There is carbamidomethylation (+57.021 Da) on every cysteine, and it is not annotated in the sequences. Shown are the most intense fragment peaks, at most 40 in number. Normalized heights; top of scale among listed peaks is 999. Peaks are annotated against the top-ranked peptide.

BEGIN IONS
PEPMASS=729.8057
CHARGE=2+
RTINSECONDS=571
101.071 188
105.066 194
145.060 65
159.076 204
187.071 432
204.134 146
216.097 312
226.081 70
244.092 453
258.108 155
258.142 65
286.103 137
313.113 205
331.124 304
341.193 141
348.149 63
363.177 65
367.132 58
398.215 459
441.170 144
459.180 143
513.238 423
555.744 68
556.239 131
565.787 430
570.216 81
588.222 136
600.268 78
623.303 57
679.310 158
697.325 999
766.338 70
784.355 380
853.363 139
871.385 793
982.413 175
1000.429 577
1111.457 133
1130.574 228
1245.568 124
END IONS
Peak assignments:
y2 +GK: 204.134
y3 +H: 341.193
y4 +G: 398.215
y5 +N(deam): 513.238
y6 +S: 600.268
y7 +P: 697.325
y8 +S: 784.355
y9 +S: 871.385
y10 +E: 1000.429
b2 +DA: 187.071
b3 +G: 244.092
b4 +S: 331.124
b5 +Q: 459.180
b6 +E: 588.222
y7-H2O: 679.310
y8-H2O: 766.338
y10-H2O: 982.413
y11-NH3: 1111.457
y11-H2O^2: 555.744
y11-NH3^2: 556.239
b3-H2O: 226.081
b4-H2O: 313.113
b5-H2O: 441.170
b6-H2O: 570.216
a2: 159.076
a3: 216.097
int. GS: 145.060
int. QE: 258.108
imm. Q: 101.071
Leading candidate: DAGSQESSPSN(deam)GHGK 99%
Modifications: deamidation on N11
Calculated monoisotopic mass: 1457.6019 Da
Mass error: -3.4 ppm
Explained intensity: 83%
Source protein: Endonuclease/exonuclease/phosphatase family domain-containing protein 1 (EEPD1, Q7L9B9)
Protein positions: 366-380
Taxon: Homo sapiens
Observed mass: 1457.597 Da

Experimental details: The sample was prepared from Homo sapiens. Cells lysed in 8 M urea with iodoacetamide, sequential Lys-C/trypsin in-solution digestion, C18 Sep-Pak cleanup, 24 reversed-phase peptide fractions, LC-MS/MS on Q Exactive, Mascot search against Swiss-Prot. Recorded for this sample: run type: fraction series; strain: MHCC97H; material: cells; health: hepatocellular carcinoma; method: Q Exactive, data-dependent LC-MS/MS. Tandem mass spectra were obtained by HCD.